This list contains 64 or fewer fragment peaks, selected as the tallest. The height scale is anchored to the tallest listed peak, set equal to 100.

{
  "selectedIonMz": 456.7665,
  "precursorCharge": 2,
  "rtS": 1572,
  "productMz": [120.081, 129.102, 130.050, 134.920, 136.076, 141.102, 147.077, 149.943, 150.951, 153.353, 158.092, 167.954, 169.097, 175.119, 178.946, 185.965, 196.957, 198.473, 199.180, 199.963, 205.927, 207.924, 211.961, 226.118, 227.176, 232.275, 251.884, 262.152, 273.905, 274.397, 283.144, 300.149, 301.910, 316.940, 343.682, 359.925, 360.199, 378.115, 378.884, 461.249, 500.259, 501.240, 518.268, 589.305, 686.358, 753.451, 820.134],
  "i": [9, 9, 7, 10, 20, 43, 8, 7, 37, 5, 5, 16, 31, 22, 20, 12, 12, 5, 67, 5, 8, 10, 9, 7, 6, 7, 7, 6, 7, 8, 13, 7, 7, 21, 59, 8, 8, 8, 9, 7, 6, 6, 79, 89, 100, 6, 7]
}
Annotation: 175.119 -> y1+ | 360.199 -> y3+ | 461.249 -> y4+ | 518.268 -> y5+ | 589.305 -> y6+ | 686.358 -> y7+ | 343.682 -> y7++ | 227.176 -> b2+ | 158.092 -> y1-NH3+ | 500.259 -> y5-H2O+ | 501.240 -> y5-NH3+ | 199.180 -> a2+ | 141.102 -> internal PA-CO | 169.097 -> internal PA | 226.118 -> internal PAG
Potential peptides:
  LIPAGTGQR: secure, 99%
PTMs: none; Elemental formula: C39H69N13O12; Monoisotopic mass: 911.5189 Da; Share of listed intensity explained: 62%; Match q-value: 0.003; Cleavage: one end was not made by the enzyme; Order not fixed by the main ion series: G7-Q8

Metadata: Proteins were subjected to digestion with trypsin.